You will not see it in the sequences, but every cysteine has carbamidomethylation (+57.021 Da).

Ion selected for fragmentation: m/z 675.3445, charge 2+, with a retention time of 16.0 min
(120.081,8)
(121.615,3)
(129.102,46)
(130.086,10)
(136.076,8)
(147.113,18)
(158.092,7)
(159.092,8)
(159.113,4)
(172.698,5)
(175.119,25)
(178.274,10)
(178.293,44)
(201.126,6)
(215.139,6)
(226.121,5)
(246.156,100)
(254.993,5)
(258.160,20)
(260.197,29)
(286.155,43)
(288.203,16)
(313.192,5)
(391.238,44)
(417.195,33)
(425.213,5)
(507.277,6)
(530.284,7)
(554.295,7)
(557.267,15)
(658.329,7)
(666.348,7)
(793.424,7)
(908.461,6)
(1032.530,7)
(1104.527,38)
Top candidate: GVREDIATFDAR (90%)
Molecular formula: C57H92N18O20; Monoisotopic mass: 1348.6735 Da; Precursor mass error: +0.7 ppm; Cleavages seen: 3 of 11; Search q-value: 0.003; Protein match: Cytoplasmic dynein 2 heavy chain 1 (Dync2h1, Q45VK7); Location: 3041-3052; Species: Mus musculus; Precursor neutral mass: 1348.674 Da
Identified fragments: y1+ at 175.119, y2+ at 246.156, y7+ at 793.424, b5+ at 557.267, b10+ at 1104.527, y1-NH3+ at 158.092, b4-NH3+ at 425.213, a2+ at 129.102, p-H2O++ at 666.348, imm F at 120.081

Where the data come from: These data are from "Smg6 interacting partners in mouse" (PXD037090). The sample originates from Mus musculus. Sample details: material: chromatoid body from testis; genotype: Smg6 germ-cell conditional knockout (Ngn3-Cre); extract: DDX4 immunoprecipitation (chromatoid body isolation). Digestion: trypsin. Spectra were recorded on LTQ Orbitrap Elite using HCD fragmentation.